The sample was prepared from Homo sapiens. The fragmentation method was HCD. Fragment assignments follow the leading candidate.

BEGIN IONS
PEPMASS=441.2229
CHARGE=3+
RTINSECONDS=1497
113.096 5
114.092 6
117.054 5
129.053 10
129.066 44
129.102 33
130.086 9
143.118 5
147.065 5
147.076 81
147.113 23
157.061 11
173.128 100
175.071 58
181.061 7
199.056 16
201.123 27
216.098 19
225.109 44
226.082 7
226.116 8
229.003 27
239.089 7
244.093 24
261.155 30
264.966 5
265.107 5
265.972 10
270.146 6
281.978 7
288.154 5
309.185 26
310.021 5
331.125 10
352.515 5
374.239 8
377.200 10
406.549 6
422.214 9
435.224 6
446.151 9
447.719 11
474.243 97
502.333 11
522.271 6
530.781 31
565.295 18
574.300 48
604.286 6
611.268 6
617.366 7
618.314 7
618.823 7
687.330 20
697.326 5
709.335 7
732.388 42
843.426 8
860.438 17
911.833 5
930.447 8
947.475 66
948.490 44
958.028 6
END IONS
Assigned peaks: 147.113 -> y1; 261.155 -> y2; 374.239 -> y3; 502.333 -> y4; 617.366 -> y5; 309.185 -> y5^2; 732.388 -> y6; 860.438 -> y7; 947.475 -> y8; 474.243 -> y8^2; 530.781 -> y9^2; 574.300 -> y10^2; 175.071 -> b2; 129.102 -> y1-18; 130.086 -> y1-17; 843.426 -> y7-17; 422.214 -> y7-17^2; 930.447 -> y8-17; 522.271 -> y9-17^2; 565.295 -> y10-18^2; 157.061 -> b2-18; 244.093 -> b3-18; 147.076 -> a2; 435.224 -> p-18^3; 173.128 -> int. SL-28; 201.123 -> int. SL; 216.098 -> int. SQ; 270.146 -> int. SSL-18; 288.154 -> int. SSL; 331.125 -> int. SQD; 446.151 -> int. SQDD
Top hit: SSSLSQDDKINK
Assignment confidence: 0.99
Elemental formula: C53H92N16O23
Calculated mass: 1320.6521 Da
Error: -4.0 ppm
Bond coverage: 10 of 11
Species: Homo sapiens
Neutral mass: 1320.647 Da